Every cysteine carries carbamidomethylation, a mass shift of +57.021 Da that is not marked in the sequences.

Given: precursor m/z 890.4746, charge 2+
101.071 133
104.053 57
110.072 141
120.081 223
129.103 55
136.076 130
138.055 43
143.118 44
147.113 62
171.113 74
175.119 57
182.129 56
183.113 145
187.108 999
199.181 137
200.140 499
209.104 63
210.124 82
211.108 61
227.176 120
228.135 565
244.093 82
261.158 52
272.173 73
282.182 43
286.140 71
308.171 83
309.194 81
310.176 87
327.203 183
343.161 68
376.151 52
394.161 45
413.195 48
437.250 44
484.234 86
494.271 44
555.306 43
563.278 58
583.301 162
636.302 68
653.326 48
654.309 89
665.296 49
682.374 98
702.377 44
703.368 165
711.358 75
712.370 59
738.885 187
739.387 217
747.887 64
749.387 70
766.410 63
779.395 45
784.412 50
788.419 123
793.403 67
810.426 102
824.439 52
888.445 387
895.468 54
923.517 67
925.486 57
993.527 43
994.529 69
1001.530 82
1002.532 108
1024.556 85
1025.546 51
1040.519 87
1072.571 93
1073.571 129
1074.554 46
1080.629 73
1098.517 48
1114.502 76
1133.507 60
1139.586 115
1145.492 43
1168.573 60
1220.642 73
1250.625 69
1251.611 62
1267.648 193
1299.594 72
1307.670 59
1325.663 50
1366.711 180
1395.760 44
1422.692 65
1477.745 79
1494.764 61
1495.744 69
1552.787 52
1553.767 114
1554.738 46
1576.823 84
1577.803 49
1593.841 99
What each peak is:
101.07: a1
110.07: imm(H)
120.08: imm(F)
143.12: AV-CO internal
171.11: AV internal
187.11: y2
200.14: a2
209.10: HA internal
210.12: b2-H2O
211.11: b2-NH3
228.14: b2
244.09: QD internal
308.17: HAV internal
309.19: b3-H2O
310.18: b3-NH3
327.20: b3
343.16: VQD internal
413.20: FQH internal
437.25: b4-H2O
494.27: y5
555.31: y10++
653.33: b6-H2O
654.31: b6-NH3
703.37: b12-H2O++
712.37: b12++
738.89: b13-H2O++
739.39: b13-NH3++
747.89: b13++
766.41: b7-H2O
784.41: b7
788.42: b14-H2O++
895.47: b8-NH3
993.53: b9-H2O
994.53: b9-NH3
1307.67: y12-H2O
1325.66: y12
1477.75: b13-NH3
1494.76: b13
1552.79: y14
1576.82: b14-NH3
1593.84: b14
Possible peptides:
- QVVQDTIQVFQHAVPA [0.99]
PTMs: none | Formula: C80H126N22O24 | Error: +1.7 ppm | Share of listed intensity explained: 52% | Bond coverage: 9 of 15 | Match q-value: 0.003 | Protein: Bleomycin hydrolase (BLMH, P87362) | Location: 44-59 | Specificity: one end was not made by the enzyme

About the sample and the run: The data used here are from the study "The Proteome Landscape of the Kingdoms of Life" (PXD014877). Experimental condition: organism: Gallus gallus; fraction: high-pH fraction 7. Peptides were generated by digestion with trypsin. These are HCD spectra acquired on Q Exactive.